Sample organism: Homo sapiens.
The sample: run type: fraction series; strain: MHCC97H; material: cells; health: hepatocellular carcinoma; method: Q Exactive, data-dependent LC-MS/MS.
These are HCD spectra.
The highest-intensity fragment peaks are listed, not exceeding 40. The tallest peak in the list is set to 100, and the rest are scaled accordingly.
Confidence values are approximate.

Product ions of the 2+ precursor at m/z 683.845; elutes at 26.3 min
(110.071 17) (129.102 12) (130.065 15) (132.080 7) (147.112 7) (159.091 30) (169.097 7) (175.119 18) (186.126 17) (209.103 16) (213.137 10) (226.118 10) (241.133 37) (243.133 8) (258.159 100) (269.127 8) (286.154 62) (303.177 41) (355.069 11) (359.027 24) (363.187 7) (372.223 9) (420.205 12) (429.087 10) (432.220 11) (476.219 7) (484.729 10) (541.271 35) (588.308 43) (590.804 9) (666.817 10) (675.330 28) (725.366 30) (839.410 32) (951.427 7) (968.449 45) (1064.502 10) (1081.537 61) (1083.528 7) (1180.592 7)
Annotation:
y1: 175.119
y2: 303.177
y3: 432.220
y5: 588.308
y6: 725.366
y6^2+: 363.187
y7: 839.410
y7^2+: 420.205
y8: 968.449
y8^2+: 484.729
y9: 1081.537
y9^2+: 541.271
y10: 1180.592
y10^2+: 590.804
b2: 286.154
b9: 1064.502
y8-17: 951.427
y8-17^2+: 476.219
a2: 258.159
prec-17^2+: 675.330
int(IE): 243.133
imm. H: 110.071
imm. W: 159.091
First choice: WVIENHGVEQR (0.99)
Mods: none
Chemical formula: C60H91N19O18
Calculated monoisotopic mass: 1365.6789 Da
Measured neutral mass: 1365.675 Da
Residues whose order the peaks leave open: G7-V8